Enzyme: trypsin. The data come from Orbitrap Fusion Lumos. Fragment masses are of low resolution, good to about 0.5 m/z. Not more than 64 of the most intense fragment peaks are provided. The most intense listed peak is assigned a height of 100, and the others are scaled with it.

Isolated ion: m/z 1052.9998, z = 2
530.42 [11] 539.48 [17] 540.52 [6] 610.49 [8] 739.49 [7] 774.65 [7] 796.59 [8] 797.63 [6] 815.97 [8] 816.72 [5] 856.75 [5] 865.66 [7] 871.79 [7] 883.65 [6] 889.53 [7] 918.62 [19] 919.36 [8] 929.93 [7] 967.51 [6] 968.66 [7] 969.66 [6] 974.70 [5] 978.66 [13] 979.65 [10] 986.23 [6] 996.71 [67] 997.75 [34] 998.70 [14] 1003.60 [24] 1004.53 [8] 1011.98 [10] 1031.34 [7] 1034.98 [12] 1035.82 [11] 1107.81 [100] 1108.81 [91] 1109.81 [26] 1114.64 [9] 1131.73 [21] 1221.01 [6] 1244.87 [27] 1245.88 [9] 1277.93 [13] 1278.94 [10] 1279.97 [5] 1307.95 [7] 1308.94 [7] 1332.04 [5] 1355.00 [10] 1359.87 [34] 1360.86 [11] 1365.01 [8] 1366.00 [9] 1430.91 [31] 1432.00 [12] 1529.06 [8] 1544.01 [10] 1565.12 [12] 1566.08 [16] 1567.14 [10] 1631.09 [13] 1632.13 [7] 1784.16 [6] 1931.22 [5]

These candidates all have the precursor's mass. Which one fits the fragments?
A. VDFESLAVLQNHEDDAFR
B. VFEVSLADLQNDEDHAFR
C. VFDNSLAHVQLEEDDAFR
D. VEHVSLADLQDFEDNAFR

Choose B, VFEVSLADLQNDEDHAFR. A count of matched b and y ions gives 8 for A, 18 for B, 5 for C and 5 for D.

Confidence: 99%
Interpreted peaks: y11 at 1359.87, y12 at 1430.91, y10 at 1244.87, y8 at 1003.60, y9 at 1131.73, y14 at 1631.09, y12 isotope at 1432.00, y4 at 530.42, y11 isotope at 1360.86, y13 at 1544.01, y10 isotope at 1245.88, y9-NH3 at 1114.64, y8 isotope at 1004.53, y15++ at 865.66, y7-H2O at 871.79, y14 isotope at 1632.13, y6 at 774.65, y7 at 889.53, b16 at 1784.16, b17 at 1931.22, y15-H2O++ at 856.75, b12 at 1332.04, b9 at 974.70